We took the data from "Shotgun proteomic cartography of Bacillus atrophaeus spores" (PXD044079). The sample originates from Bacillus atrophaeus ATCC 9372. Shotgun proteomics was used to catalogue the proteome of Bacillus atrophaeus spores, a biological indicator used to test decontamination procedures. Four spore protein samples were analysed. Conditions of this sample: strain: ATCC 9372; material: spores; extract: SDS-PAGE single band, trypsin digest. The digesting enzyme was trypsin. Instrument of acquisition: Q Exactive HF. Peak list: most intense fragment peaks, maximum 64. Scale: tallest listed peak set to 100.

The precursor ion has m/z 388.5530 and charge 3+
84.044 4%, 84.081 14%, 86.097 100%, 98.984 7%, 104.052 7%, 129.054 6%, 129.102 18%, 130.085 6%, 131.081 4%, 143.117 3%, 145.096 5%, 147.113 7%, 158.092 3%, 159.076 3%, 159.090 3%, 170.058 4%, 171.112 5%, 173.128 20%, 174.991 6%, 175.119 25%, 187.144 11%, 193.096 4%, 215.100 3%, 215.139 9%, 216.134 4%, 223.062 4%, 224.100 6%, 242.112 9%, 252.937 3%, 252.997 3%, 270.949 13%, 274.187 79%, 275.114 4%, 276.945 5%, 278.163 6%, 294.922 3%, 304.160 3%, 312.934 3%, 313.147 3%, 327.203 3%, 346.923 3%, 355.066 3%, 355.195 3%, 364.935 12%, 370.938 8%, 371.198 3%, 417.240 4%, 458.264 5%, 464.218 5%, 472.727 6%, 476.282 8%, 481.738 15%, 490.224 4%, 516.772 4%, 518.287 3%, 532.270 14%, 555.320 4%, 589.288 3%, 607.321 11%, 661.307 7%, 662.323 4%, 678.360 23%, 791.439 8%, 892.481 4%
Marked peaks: 147.113 [y1]; 476.282 [y4]; 607.321 [y5]; 304.160 [y5^2+]; 678.360 [y6]; 791.439 [y7]; 892.481 [y8]; 171.112 [b2]; 129.102 [y1-H2O]; 130.085 [y1-NH3]; 458.264 [y4-H2O]; 516.772 [y10-H2O^2+]; 355.195 [b4-H2O]; 143.117 [a2]; 84.081 [Imm-K-NH3]; 86.097 [Imm-L/I]; 104.052 [Imm-M]
Interpretation: IGTTLAMNSKK
Reliability: very high
Modifications: none
Precursor error: -0.7 ppm
Matched intensity: 39%
Cleavages seen: 7 of 10
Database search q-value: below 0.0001
Taxon: Bacillus atrophaeus
Neutral mass: 1162.637 Da